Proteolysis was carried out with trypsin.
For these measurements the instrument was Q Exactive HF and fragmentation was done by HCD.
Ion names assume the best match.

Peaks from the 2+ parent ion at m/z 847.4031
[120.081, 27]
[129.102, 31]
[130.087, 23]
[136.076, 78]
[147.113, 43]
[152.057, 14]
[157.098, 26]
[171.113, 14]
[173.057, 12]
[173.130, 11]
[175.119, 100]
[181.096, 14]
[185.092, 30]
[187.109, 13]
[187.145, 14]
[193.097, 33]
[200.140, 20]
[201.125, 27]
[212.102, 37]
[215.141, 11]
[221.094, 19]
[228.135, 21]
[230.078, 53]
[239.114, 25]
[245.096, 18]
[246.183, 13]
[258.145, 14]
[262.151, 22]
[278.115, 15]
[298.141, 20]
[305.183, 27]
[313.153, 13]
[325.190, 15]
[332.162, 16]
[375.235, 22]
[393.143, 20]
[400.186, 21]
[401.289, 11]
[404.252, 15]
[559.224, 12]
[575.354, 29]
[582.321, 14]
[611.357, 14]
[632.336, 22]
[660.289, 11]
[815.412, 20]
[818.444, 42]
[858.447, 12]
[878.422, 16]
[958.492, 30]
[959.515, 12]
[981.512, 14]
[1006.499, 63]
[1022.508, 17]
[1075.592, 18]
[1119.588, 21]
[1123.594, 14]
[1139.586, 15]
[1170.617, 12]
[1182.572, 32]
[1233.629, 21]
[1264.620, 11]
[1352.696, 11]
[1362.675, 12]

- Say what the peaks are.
  a2: 157.098
y1: 175.119
b2: 185.092
y2: 262.151
y3: 375.235
y5: 575.354
y7: 818.444
y9: 1006.499
y10: 1119.588
y11: 1233.629
y12: 1362.675

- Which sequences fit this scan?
  1. SPM(ox)ENIGMQDSLLSR: confident

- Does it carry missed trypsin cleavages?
  None were missed.

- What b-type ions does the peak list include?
  b2.